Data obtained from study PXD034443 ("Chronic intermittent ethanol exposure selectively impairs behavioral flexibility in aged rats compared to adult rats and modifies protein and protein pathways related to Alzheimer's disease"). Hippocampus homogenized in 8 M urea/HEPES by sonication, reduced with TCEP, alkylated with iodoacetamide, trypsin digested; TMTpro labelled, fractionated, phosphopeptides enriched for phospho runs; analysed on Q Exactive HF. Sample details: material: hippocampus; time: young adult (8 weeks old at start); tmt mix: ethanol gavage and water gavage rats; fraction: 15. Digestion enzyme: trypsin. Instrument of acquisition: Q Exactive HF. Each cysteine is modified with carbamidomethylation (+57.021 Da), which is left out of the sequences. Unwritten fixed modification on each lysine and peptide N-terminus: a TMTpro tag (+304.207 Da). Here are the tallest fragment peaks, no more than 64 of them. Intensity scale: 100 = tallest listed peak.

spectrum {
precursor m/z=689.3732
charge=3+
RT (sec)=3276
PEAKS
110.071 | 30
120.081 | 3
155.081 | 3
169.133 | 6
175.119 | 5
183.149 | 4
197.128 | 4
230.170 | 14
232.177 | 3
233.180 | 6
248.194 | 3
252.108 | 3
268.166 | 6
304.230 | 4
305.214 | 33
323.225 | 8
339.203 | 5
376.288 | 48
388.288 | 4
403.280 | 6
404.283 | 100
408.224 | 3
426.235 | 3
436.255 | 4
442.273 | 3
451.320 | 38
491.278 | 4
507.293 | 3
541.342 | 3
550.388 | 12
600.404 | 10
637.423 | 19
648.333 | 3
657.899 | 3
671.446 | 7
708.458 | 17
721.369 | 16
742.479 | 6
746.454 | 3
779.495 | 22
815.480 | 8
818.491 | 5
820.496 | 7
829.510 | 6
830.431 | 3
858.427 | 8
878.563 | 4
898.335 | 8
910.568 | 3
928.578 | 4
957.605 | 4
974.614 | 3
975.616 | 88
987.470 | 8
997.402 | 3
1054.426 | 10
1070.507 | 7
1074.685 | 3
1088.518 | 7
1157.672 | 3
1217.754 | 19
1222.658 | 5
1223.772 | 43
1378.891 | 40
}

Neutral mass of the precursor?
A neutral mass of 2065.098 Da follows from (m/z − 1.00728) × 3.

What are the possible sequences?
EGTEHETLEVWK
Estimated probability: 0.95
Not ruled out: none

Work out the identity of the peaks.
imm H	110.071
tag ion	305.214
y1	451.320
b2	491.278
b4	721.369
a5	830.431
b5	858.427
b6	987.470
b7-H2O	1070.507
b7	1088.518
Probably mixed in: VPVAASVK/2 at m/z 689.95, with y2 550.388, b3 600.404, y3 637.423, y4 708.458, b5 742.479, y5 779.495, b6 829.510, y6 878.563, b7 928.578, y7 975.616